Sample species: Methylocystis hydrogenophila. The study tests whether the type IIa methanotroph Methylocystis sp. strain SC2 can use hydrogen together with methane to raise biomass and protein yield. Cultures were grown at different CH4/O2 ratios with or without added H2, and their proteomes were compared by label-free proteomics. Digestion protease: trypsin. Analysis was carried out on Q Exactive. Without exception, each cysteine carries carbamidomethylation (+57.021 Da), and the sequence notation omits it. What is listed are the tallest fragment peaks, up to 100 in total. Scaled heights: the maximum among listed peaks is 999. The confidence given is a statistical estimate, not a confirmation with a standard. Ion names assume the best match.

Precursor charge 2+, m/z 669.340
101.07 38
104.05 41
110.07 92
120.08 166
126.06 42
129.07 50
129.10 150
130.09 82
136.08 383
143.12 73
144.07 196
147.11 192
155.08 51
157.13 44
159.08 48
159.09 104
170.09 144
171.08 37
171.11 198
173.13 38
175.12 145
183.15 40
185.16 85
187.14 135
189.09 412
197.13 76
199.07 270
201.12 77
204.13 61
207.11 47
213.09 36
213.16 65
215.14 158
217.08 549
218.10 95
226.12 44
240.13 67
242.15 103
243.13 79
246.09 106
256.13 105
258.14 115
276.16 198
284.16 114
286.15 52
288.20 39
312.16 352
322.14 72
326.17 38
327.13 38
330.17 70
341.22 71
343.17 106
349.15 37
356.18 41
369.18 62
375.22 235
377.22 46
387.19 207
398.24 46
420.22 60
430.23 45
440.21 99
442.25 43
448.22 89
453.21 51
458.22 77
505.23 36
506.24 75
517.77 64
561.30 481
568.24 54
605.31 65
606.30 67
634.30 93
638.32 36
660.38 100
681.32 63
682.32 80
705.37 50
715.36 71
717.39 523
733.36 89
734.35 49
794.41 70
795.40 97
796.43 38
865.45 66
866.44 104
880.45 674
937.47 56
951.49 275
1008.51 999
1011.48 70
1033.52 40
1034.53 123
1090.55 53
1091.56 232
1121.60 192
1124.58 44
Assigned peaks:
- internal GA-CO, 101.07
- internal GA, 129.07
- y1-H2O, 129.10
- y1-NH3, 130.09
- imm. Y, 136.08
- internal LG-CO, 143.12
- y1, 147.11
- imm. W, 159.09
- internal LG, 171.11
- internal TL-CO, 187.14
- a2, 189.09
- internal TL-H2O, 197.13
- b2-H2O, 199.07
- internal TL, 215.14
- b2, 217.08
- internal LGA, 242.15
- y2-H2O, 258.14
- y2, 276.16
- internal VW, 286.15
- b3-H2O, 312.16
- b3, 330.17
- internal GVW, 343.17
- internal GAYG, 349.15
- b4-H2O, 369.18
- y3, 375.22
- b4, 387.19
- a5, 430.23
- b5-H2O, 440.21
- internal GVWV, 442.25
- b5, 458.22
- internal YGVW, 506.24
- y4, 561.30
- y6, 717.39
- y7, 880.45
- y8, 951.49
- y9, 1008.51
- y10, 1121.60
Interpretation: DTLGAYGVWVEK 99%
Modified residues: none
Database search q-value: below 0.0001
Source protein: thioredoxin-dependent peroxiredoxin (EHO51_04390, A0A3G8M4J3)
Residues: 115-126
Residues whose order the peaks leave open: D1-T2, G7-V8